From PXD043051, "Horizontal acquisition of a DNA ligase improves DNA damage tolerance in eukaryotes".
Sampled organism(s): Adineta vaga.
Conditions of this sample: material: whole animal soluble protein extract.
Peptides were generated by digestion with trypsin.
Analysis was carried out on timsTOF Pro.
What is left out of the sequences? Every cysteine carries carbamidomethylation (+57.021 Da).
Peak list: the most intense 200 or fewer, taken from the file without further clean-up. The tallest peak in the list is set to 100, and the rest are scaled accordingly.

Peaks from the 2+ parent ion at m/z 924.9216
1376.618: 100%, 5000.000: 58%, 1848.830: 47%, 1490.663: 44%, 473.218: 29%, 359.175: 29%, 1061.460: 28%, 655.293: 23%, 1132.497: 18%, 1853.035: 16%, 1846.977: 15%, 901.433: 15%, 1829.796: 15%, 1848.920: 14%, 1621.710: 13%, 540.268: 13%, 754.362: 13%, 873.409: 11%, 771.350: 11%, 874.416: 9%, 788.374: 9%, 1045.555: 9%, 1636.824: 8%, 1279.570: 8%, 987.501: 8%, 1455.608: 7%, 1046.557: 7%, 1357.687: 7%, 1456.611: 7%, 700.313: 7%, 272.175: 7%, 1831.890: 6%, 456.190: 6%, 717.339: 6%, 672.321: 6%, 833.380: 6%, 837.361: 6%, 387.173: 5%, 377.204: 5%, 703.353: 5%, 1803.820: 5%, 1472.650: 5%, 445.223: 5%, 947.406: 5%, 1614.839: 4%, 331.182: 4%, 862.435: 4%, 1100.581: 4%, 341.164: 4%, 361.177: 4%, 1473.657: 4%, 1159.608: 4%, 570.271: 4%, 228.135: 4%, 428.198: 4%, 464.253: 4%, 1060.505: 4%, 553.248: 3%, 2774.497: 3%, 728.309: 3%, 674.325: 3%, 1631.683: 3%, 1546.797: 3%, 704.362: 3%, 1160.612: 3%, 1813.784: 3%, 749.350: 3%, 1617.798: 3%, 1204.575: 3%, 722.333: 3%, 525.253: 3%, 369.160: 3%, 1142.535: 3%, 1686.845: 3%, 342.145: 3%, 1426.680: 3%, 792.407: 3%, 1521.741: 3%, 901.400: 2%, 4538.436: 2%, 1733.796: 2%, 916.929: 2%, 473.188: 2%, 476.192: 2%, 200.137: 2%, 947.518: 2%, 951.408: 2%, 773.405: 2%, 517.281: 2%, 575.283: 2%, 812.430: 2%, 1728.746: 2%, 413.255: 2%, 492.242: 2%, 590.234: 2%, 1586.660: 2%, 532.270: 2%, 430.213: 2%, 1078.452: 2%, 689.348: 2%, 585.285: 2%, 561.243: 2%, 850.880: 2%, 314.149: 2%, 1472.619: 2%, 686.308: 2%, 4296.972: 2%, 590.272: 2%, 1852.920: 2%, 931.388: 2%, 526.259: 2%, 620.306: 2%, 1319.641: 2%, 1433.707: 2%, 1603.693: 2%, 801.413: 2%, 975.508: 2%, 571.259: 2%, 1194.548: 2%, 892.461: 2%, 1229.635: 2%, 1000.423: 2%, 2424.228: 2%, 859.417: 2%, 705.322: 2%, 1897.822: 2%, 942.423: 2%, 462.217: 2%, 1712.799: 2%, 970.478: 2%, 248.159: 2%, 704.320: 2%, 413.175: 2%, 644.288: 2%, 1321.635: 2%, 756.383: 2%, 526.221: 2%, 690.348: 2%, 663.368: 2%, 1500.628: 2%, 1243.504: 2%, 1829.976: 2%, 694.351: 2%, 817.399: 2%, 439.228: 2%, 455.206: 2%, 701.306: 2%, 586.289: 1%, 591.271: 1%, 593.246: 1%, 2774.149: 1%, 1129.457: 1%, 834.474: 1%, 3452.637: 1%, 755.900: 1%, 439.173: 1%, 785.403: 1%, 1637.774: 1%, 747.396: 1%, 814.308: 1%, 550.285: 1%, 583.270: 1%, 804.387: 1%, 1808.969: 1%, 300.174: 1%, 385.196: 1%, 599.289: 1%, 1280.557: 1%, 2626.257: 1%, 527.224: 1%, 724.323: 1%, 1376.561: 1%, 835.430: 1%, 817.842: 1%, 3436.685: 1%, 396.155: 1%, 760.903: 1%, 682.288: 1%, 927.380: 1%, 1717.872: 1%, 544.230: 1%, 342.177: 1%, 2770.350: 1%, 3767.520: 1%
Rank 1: NLMNPFACFVDYETK
Confidence: very strong
PTMs: only the fixed ones | Chemical formula: C83H121N19O25S2 | Error: +3.5 ppm | Bonds covered: 12 of 14 | Order not shown by the fragments: N1-L2, T14-K15
Fragment ions:
- a2, 200.14
- b2, 228.14
- y2, 248.16
- a3, 331.18
- b3-H2O, 341.16
- b3-NH3, 342.15
- b3, 359.18
- y3, 377.20
- a4, 445.22
- b4-H2O, 455.21
- b4-NH3, 456.19
- b4, 473.22
- y4, 540.27
- b5-NH3, 553.25
- b5, 570.27
- y5, 655.29
- a6, 689.35
- a6+i, 690.35
- b6-NH3, 700.31
- b6, 717.34
- int. PFACFV, 722.33
- y6, 754.36
- b7-NH3, 771.35
- b7, 788.37
- y7, 901.43
- b8-NH3, 931.39
- y8, 1061.46
- b9-NH3, 1078.45
- y9, 1132.50
- b10, 1194.55
- y10, 1279.57
- y11, 1376.62
- b12-NH3, 1455.61
- b12-NH3+i, 1456.61
- y12-H2O, 1472.65
- y12-H2O+i, 1473.66
- y12, 1490.66
- y13-H2O, 1603.69
- y13, 1621.71
- parent, 1848.83